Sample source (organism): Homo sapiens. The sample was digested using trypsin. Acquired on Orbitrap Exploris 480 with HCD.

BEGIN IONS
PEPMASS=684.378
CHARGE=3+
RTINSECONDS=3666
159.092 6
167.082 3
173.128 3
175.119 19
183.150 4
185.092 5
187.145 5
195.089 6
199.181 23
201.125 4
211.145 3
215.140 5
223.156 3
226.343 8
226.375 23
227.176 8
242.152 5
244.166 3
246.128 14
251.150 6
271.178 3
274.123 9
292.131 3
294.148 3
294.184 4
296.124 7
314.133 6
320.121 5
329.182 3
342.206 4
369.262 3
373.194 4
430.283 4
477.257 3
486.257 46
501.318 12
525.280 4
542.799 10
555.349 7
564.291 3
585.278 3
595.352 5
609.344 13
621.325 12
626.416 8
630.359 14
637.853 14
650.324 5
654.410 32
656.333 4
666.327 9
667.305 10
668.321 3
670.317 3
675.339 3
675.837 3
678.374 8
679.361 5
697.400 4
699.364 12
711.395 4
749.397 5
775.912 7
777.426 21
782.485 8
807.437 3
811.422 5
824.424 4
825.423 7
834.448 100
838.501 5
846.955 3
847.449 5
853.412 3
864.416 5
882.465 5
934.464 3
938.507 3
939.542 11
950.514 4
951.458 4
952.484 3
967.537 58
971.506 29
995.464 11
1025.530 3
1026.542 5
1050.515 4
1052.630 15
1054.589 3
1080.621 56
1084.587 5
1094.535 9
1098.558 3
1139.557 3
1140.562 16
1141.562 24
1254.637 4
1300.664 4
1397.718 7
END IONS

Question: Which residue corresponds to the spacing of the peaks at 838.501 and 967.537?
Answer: Peak-to-peak difference 129.036; matches glutamate (E), residue mass 129.043.

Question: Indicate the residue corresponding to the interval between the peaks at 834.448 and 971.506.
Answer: The gap amounts to 137.058; the matching residue is histidine (H) at residue mass 137.059.

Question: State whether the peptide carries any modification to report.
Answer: No, nothing to report.

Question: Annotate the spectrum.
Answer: 175.119 (y1); 501.318 (y5); 630.359 (y6); 777.426 (y7); 834.448 (y8); 971.506 (y9); 486.257 (y9++); 1084.587 (y10); 542.799 (y10++); 1300.664 (y12); 1397.718 (y13); 699.364 (y13++); 369.262 (b3); 654.410 (b5); 838.501 (b7); 967.537 (b8); 1080.621 (b9); 609.344 (b10++); 637.853 (b11++); 711.395 (b12++); 775.912 (b13++); 811.422 (b14++); 846.955 (b15++); 882.465 (b16++); 271.178 (y2-NH3); 477.257 (y9-H2O++); 950.514 (b8-NH3); 626.416 (a5); 939.542 (a8); 1052.630 (a9); 678.374 (parent-H2O+++); 167.082 (int(PS-H2O)); 185.092 (int(PS)); 195.089 (int(HG)); 223.156 (int(LH-CO)); 251.150 (int(LH)); 296.124 (int(PSE-H2O)); 314.133 (int(PSE)); 159.092 (Imm-W); 847.449 (b15++ iso1)

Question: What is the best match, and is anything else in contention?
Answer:
#1 RLVWVPSELHGFEAAALR (99%)